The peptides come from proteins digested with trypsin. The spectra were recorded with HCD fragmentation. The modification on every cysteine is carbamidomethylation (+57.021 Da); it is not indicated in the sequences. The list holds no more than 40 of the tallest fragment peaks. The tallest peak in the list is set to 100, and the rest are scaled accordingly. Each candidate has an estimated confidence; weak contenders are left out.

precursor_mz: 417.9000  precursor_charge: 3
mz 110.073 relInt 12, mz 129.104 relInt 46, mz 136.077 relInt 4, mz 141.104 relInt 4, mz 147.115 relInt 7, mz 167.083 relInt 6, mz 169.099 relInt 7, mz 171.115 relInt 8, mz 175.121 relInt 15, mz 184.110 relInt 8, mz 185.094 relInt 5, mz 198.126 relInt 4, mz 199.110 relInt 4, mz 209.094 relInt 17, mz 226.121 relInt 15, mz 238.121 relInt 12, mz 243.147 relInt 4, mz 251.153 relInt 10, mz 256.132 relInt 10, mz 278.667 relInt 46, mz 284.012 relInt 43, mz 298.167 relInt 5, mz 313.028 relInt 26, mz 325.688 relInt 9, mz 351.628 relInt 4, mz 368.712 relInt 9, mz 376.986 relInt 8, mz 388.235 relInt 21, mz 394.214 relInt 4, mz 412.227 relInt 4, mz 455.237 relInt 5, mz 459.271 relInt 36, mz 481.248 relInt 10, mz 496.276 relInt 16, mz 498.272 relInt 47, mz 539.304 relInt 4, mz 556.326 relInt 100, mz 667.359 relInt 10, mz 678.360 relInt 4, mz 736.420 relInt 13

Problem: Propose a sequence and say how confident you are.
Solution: {"NKPSAPTPAVNR": "almost certain"}

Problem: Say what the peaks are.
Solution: 141.104 = internal AP-CO | 167.083 = internal PS-H2O | 169.099 = internal AP | 171.115 = internal AV | 175.121 = y1 | 185.094 = internal PS | 199.110 = internal PT | 226.121 = b2-NH3 | 238.121 = internal PSA-H2O | 243.147 = b2 | 256.132 = internal PSA | 278.667 = y5++ | 298.167 = b6++ | 368.712 = y7-H2O++ | 388.235 = y3 | 412.227 = parent-NH3+++ | 459.271 = y4 | 481.248 = b5-NH3 | 496.276 = y10-H2O++ | 498.272 = b5 | 539.304 = y5-NH3 | 556.326 = y5 | 678.360 = b7-H2O | 736.420 = y7-H2O